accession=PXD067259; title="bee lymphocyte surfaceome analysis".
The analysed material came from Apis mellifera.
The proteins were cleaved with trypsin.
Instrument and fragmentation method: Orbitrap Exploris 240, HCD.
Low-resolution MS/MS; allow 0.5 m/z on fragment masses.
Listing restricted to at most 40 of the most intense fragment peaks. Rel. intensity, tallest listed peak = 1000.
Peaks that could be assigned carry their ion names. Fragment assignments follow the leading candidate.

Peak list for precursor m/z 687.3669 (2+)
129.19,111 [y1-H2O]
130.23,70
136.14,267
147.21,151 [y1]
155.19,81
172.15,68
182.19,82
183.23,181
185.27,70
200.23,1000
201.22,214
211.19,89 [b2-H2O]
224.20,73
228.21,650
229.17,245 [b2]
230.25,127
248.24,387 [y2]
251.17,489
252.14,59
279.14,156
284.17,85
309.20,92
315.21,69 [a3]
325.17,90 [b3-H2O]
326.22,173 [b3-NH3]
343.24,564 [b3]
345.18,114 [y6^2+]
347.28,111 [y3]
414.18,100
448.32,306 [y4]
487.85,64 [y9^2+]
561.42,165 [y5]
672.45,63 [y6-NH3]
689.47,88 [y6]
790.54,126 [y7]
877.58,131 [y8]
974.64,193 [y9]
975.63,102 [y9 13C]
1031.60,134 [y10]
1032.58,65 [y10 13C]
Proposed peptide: LDNGPSTQITVTK [very high]
Monoisotopic mass: 1372.7198 Da
Matched intensity: 48%
Cleavages seen: 11 of 12
Source protein: Pyruvate dehydrogenase E1 component subunit alpha (551103, A0A7M7H5K1)
Protein positions: 51-63
Taxon: Apis mellifera
Precursor neutral mass: 1372.719 Da
Residues the ladder does not order: L1-D2